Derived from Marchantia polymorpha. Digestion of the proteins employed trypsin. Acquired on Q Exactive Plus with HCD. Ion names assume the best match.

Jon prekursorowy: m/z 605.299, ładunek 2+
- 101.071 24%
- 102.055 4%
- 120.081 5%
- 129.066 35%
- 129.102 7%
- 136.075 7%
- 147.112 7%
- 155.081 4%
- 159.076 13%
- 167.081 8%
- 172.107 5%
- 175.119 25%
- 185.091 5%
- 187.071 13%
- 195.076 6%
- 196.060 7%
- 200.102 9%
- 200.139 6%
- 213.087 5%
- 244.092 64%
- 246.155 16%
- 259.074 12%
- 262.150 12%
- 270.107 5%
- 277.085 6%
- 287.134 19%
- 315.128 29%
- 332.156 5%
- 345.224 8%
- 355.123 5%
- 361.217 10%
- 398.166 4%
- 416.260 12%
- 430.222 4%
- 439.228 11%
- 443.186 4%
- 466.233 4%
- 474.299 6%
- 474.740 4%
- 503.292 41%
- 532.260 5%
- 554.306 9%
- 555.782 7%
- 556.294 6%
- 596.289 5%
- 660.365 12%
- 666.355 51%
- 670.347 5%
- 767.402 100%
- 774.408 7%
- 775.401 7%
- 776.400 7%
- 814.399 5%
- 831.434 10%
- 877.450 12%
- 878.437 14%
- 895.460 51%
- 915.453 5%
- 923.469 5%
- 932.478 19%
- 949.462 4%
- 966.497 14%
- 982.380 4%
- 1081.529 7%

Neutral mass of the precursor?
A neutral mass of 1208.583 Da follows from (m/z − 1.00728) × 2.

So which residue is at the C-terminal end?
R = arginine.

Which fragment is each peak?
a2 101.07
b2 129.07
immonium Y 136.08
internal SA 159.08
internal AQ-CO 172.11
y1 175.12
internal AD 187.07
internal AQ 200.10
b3 244.09
y2 246.16
a4 287.13
b4 315.13
y3 345.22
y4 416.26
y8-H2O²⁺ 439.23
b5 443.19
y5 503.29
y10-H2O²⁺ 532.26
parent-H2O²⁺ 596.29
y6 666.36
y7 767.40
y8-H2O 877.45
y8-NH3 878.44
y8 895.46
y9-NH3 949.46
y9 966.50
y10 1081.53

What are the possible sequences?
GADAQTYSAVAR - 99%

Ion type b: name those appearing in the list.
b2, b3, b4 and b5.

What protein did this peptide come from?
protein disulfide-isomerase (AXG93_1162s1200, A0A176WQY8), residues 276 to 287; number of other genes with the same peptide: 1.

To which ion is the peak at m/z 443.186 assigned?
That's b5 at m/z 443.186, in other words the first 5 residues (GADAQ), charge 1+.